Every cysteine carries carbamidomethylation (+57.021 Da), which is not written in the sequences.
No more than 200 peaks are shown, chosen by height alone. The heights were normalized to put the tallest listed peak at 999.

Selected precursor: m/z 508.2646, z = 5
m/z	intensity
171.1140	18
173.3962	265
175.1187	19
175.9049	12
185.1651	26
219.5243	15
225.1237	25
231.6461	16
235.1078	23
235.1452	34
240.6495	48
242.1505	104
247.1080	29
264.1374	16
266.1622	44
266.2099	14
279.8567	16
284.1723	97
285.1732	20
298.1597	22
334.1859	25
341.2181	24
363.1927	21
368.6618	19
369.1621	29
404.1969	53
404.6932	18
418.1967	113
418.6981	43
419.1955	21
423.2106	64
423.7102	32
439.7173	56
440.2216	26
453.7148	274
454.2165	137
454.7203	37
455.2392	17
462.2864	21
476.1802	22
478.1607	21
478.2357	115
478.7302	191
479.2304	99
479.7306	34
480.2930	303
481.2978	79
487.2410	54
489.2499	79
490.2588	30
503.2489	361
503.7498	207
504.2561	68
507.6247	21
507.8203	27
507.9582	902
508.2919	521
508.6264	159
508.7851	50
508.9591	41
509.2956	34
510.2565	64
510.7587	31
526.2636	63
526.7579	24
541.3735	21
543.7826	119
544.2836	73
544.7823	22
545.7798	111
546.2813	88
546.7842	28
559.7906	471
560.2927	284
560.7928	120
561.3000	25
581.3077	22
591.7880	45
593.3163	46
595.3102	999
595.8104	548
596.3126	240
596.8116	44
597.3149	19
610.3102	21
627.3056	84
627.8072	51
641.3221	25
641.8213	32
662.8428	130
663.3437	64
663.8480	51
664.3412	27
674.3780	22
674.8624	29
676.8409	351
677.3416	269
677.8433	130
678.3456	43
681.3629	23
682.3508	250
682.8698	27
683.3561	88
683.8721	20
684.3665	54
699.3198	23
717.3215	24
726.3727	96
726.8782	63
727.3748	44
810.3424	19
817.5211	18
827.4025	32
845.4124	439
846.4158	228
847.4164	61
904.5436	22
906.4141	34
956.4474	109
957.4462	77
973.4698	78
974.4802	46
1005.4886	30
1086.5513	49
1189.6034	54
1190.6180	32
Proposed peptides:
- VAFHEGGHAVLAYVLQYSDPVHK: 0.99
Modifications: none | Formula: C118H173N31O32 | Cleavages seen: 15 of 22 | Protein match: ATP-dependent zinc metalloprotease FtsH (ftsH1, A0A0D8FZ00) | Residues: 455-477 | Taxon: Ferrimicrobium acidiphilum | Precursor neutral mass: 2536.287 Da
Interpreted peaks: 171.1140 -> b2, 235.1078 -> internal AY, 240.6495 -> y4^2, 242.1505 -> internal LQ, 266.1622 -> y2-18, 284.1723 -> y2, 285.1732 -> y2 M+1, 298.1597 -> y5^2, 334.1859 -> internal PVH, 341.2181 -> internal VLQ, 418.1967 -> b8^2, 418.6981 -> b8^2 M+1, 419.1955 -> b8^2 M+2, 423.2106 -> y7^2, 423.7102 -> y7^2 M+1, 453.7148 -> b9^2, 454.2165 -> b9^2 M+1, 454.7203 -> b9^2 M+2, 455.2392 -> b4, 478.2357 -> y8-18^2, 478.7302 -> y8-17^2, 479.2304 -> y8-17^2 M+1, 479.7306 -> y8-17^2 M+2, 480.2930 -> y4, 481.2978 -> y4 M+1, 487.2410 -> y8^2, 503.2489 -> b10^2, 503.7498 -> b10^2 M+1, 504.2561 -> b10^2 M+2, 543.7826 -> y9^2, 544.2836 -> y9^2 M+1, 544.7823 -> y9^2 M+2, 559.7906 -> b11^2, 560.2927 -> b11^2 M+1, 560.7928 -> b11^2 M+2, 561.3000 -> b11^2 M+3, 593.3163 -> y10^2, 676.8409 -> b13^2, 677.3416 -> b13^2 M+1, 677.8433 -> b13^2 M+2, 678.3456 -> b13^2 M+3, 682.3508 -> y6, 683.3561 -> y6 M+1, 726.3727 -> b14^2, 726.8782 -> b14^2 M+1, 727.3748 -> b14^2 M+2, 827.4025 -> y7-18, 845.4124 -> y7, 846.4158 -> y7 M+1, 847.4164 -> y7 M+2, 906.4141 -> b9, 956.4474 -> y8-17, 957.4462 -> y8-17 M+1, 973.4698 -> y8, 974.4802 -> y8 M+1, 1005.4886 -> b10, 1086.5513 -> y9, 1189.6034 -> b12

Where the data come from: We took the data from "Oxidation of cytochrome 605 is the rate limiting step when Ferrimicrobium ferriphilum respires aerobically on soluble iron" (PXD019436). Origin (species): Ferrimicrobium acidiphilum DSM 19497. Proteins were cut into peptides with trypsin. Instrument: Orbitrap Fusion (fragmentation by HCD).